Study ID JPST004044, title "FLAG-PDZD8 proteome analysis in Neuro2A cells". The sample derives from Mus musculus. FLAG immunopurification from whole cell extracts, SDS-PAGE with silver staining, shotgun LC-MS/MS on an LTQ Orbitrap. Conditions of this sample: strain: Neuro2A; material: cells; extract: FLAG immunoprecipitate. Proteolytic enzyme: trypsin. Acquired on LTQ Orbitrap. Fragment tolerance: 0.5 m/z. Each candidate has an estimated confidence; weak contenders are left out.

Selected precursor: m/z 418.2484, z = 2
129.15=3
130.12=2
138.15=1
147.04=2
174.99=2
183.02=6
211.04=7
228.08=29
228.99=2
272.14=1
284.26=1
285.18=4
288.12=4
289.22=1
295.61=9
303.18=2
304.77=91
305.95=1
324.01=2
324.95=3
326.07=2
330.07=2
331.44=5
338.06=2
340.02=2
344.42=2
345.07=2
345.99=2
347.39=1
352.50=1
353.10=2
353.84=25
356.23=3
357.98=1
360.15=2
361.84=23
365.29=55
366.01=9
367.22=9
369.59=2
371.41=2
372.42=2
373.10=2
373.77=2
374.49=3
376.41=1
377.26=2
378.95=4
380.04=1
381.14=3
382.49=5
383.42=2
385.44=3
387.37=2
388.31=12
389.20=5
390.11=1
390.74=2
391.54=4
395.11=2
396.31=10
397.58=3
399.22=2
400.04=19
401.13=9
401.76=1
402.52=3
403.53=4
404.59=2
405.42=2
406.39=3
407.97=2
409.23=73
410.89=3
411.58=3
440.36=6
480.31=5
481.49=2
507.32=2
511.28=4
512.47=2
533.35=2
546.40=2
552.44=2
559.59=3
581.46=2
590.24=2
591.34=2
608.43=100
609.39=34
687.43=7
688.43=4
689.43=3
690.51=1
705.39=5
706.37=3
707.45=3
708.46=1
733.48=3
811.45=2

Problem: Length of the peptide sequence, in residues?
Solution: Peptide length = 7 residues.

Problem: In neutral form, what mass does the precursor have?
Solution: By the relation M = (m/z − 1.00728) × 2, M is 834.482 Da.

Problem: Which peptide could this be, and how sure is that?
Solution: {"INPAHRK": "99%"}

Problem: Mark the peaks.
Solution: 608.43 -> y5+ | 304.77 -> y5++ | 409.23 -> prec-H2O++ | 609.39 -> y5+ M+1 | 228.08 -> b2+ | 361.84 -> y6++ | 396.31 -> b4+ | 211.04 -> b2-NH3+ | 440.36 -> y3+ | 511.28 -> y4+ | 129.15 -> y1-H2O+ | 303.18 -> y2+

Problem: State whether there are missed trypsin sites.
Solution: The count is 1, after R6.

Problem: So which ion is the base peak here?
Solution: That peak, m/z 608.43, is y5+: the last 5 residues (PAHRK), charge 1+.

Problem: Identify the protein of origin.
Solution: Cytoplasmic dynein 1 heavy chain 1 (Dync1h1, Q9JHU4), residues 450 to 456.